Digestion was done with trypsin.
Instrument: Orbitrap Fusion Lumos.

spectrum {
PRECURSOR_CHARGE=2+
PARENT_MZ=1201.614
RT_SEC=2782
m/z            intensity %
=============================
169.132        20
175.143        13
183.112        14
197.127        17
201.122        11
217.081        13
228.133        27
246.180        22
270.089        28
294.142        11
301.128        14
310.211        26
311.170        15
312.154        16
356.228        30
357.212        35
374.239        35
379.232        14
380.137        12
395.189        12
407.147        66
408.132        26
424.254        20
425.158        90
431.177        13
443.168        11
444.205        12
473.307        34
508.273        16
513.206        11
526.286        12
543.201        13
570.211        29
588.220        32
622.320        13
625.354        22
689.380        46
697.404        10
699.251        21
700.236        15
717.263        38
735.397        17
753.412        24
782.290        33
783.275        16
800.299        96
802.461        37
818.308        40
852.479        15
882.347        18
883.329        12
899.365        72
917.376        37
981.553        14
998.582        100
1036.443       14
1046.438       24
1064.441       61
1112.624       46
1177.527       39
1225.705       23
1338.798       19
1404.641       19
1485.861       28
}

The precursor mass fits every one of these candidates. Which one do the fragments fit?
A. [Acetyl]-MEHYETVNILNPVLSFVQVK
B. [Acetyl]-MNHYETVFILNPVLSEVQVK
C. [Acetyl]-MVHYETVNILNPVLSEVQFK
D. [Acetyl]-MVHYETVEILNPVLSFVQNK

Option B, [Acetyl]-MNHYETVFILNPVLSEVQVK.

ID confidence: confident, 99%
Fragment assignments:
* 246.180 = y2
* 374.239 = y3
* 473.307 = y4
* 689.380 = y6
* 802.461 = y7
* 998.582 = y9
* 1112.624 = y10
* 1225.705 = y11
* 1338.798 = y12
* 1485.861 = y13
* 425.158 = b3
* 588.220 = b4
* 717.263 = b5
* 818.308 = b6
* 917.376 = b7
* 1064.441 = b8
* 1177.527 = b9
* 1404.641 = b11
* 356.228 = y3-H2O
* 357.212 = y3-NH3
* 981.553 = y9-NH3
* 270.089 = b2-H2O
* 407.147 = b3-H2O
* 408.132 = b3-NH3
* 570.211 = b4-H2O
* 699.251 = b5-H2O
* 700.236 = b5-NH3
* 800.299 = b6-H2O
* 899.365 = b7-H2O
* 1046.438 = b8-H2O
* 1036.443 = a8
* 169.132 = PV-CO internal
* 183.112 = TV-H2O internal
* 197.127 = PV internal
* 201.122 = TV internal
* 217.081 = SE internal
* 228.133 = LN internal
* 301.128 = HY internal
* 310.211 = PVL internal
* 311.170 = NPV internal
* 424.254 = LNPV internal
* 444.205 = SEVQ internal
* 526.286 = PVLSE internal
* 625.354 = PVLSEV internal